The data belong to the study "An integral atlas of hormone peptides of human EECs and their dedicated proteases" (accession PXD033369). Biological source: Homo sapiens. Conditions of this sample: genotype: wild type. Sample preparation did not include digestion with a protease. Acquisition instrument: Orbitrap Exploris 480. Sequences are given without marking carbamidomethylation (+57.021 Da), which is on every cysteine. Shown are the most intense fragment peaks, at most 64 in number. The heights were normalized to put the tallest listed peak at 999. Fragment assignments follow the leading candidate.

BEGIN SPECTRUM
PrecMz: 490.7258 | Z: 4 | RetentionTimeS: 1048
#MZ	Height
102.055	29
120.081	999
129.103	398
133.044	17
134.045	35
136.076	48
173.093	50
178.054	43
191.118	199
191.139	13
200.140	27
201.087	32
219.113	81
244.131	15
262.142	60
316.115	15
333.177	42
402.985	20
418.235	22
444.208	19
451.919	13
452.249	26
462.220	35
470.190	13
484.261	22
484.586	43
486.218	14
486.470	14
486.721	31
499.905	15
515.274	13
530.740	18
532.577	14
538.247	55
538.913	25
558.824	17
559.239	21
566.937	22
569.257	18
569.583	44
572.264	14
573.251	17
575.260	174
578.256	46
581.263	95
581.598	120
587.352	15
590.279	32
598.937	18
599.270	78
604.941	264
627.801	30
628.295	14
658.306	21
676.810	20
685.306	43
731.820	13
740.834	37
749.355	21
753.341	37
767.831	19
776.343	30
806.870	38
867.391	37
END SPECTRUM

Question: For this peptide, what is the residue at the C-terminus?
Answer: Aspartate [D].

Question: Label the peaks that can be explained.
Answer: y1 134.045, y2 262.142, y3 333.177, y4 462.220, y5 590.279, y6 753.341, y7 867.391, y9(2+) 578.256, y11(2+) 685.306, y12(2+) 749.355, y12(3+) 499.905, y13(2+) 806.870, y13(3+) 538.247, y14(3+) 581.263, y15(3+) 604.941, b2 219.113, y2-H2O 244.131, y4-H2O 444.208, y5-H2O 572.264, y5-NH3 573.251, y9-H2O(2+) 569.257, b12-H2O(2+) 740.834, a2 191.118, prec-H2O(4+) 486.218, prec-NH3(4+) 486.470, int AE-CO 173.093, int AK 200.140, int AE 201.087, int AED 316.115, E immonium 102.055, F immonium 120.081, C(cam) immonium 133.044, Y immonium 136.076, prec-NH3(4+) isotope 486.721, y14(3+) isotope 581.598

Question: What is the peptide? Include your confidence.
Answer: FAEDKDVCKNYQEAKD - 99%

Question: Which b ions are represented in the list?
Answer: b2.

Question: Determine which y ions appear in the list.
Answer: y1, y2, y3, y4, y5, y6, y7, y9, y11, y12, y13, y14 and y15.

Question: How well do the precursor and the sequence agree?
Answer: Error in ppm: +3.1 (calculated m/z 490.7243).